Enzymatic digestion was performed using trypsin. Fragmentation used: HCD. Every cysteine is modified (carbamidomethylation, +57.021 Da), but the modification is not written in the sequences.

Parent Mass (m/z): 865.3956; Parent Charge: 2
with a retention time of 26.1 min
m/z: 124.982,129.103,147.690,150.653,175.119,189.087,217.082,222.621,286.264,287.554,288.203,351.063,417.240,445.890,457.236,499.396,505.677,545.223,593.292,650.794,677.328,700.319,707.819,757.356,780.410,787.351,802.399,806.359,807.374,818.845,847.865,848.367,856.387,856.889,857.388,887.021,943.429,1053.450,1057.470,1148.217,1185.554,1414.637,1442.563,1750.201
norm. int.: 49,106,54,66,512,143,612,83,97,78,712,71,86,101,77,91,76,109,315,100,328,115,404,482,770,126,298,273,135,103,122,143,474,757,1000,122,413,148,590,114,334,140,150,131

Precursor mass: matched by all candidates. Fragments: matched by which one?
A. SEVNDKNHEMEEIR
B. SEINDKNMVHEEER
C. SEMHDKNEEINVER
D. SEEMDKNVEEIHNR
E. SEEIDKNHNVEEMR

A = SEVNDKNHEMEEIR. Per candidate, the matched b and y ions number 18 for A, 3 for B, 3 for C, 3 for D and 3 for E.

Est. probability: 99%
Explained peaks: y1 at 175.119, a2 at 189.087, b2 at 217.082, y2 at 288.203, y3 at 417.240, internal VNDK at 457.236, b5 at 545.223, y9²⁺ at 593.292, y10²⁺ at 650.794, y5 at 677.328, y11²⁺ at 707.819, y12²⁺ at 757.356, b7 at 787.351, y6 at 806.359, precursor-H2O²⁺ at 856.387, precursor-NH3²⁺ at 856.889, precursor-NH3²⁺ M+1 at 857.388, y7 at 943.429, b9 at 1053.450, y8 at 1057.470, y9 at 1185.554, y11 at 1414.637, b12 at 1442.563